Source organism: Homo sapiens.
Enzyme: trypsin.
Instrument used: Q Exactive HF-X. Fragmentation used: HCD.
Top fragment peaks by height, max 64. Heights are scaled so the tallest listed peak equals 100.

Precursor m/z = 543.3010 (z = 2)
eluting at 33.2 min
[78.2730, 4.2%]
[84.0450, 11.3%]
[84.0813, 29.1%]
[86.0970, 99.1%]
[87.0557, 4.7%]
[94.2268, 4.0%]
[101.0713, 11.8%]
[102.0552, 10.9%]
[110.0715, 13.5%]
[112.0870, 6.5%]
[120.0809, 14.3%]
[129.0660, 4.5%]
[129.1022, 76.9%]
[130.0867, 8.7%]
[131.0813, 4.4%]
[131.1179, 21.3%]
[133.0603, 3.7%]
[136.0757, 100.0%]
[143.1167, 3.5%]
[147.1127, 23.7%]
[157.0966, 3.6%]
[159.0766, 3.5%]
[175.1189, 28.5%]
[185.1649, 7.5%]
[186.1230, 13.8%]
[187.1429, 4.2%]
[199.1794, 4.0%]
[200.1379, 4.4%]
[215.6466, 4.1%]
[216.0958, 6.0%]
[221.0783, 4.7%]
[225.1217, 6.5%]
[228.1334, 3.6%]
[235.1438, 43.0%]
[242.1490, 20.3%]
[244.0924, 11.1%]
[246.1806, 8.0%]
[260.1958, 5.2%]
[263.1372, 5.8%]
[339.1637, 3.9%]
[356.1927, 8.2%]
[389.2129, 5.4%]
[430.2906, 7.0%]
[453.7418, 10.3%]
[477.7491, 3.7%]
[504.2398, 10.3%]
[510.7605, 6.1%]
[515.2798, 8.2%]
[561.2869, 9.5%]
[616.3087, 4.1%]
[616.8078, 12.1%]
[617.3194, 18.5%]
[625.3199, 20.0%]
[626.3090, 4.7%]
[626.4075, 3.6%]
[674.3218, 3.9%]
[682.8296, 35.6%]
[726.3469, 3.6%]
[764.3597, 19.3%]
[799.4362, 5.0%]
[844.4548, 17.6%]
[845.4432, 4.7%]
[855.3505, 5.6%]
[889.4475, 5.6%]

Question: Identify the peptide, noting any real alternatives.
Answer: LQNIIDNQK
Probability correct: 0.99

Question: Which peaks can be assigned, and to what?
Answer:
147.1127: y1
389.2129: y3
504.2398: y4
617.3194: y5
844.4548: y7
242.1490: b2
356.1927: b3
129.1022: y1-H2O
130.0867: y1-NH3
477.7491: y8-H2O²⁺
225.1217: b2-NH3
339.1637: b3-NH3
84.0450: imm Q-NH3
84.0813: imm K-NH3
86.0970: imm L/I
87.0557: imm N
101.0713: imm Q